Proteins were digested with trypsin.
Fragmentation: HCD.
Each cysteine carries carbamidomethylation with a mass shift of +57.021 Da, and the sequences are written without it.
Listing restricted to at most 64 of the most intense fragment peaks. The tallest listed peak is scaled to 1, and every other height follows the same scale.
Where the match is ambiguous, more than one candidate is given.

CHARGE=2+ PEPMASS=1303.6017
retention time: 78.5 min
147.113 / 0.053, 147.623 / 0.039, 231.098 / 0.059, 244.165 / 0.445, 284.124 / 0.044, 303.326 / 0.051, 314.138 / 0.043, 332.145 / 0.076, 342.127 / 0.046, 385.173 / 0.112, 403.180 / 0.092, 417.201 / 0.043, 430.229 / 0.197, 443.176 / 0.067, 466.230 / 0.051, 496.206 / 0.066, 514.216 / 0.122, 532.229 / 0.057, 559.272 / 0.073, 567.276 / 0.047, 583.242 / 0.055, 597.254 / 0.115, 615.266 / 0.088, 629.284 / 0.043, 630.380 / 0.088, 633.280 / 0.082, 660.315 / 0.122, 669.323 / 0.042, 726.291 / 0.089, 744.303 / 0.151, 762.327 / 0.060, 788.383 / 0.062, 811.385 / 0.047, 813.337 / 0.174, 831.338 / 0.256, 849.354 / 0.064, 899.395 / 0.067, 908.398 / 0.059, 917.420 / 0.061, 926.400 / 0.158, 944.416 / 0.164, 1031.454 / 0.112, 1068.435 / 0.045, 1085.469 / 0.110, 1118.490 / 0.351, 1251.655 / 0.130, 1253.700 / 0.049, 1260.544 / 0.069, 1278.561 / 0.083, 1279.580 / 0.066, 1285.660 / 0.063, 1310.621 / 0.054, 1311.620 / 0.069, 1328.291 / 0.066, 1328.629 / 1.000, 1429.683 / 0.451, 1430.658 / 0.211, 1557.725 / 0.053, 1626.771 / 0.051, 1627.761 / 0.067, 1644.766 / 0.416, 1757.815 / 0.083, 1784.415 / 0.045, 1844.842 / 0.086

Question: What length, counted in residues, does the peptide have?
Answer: Its length is 24 residues.

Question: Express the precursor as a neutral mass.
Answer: By the relation M = (m/z − 1.00728) × 2, M is 2605.189 Da.

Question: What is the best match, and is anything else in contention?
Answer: DSVTETESISQTPISNEQTEGEPK
How sure: 0.99

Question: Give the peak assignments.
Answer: 147.113: y(1), 231.098: internal-TE, 244.165: y(2), 284.124: b(3)-H2O, 332.145: internal-TET, 385.173: b(4)-H2O, 403.180: b(4), 430.229: y(4), 514.216: b(5)-H2O, 532.229: b(5), 559.272: y(5), 615.266: b(6)-H2O, 633.280: b(6), 660.315: y(6), 669.323: internal-PISNEQ, 744.303: b(7)-H2O, 762.327: b(7), 788.383: y(7), 831.338: b(8)-H2O, 849.354: b(8), 899.395: y(8)-H2O, 917.420: y(8), 944.416: b(9)-H2O, 1031.454: y(9), 1118.490: y(10), 1260.544: b(12)-H2O, 1278.561: b(12), 1310.621: y(12)-H2O, 1311.620: y(12)-NH3, 1328.629: y(12), 1429.683: y(13), 1557.725: y(14), 1626.771: y(15)-H2O, 1627.761: y(15)-NH3, 1644.766: y(15)

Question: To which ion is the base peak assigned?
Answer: That peak, m/z 1328.629, is y(12): the last 12 residues (PISNEQTEGEPK), charge 1+.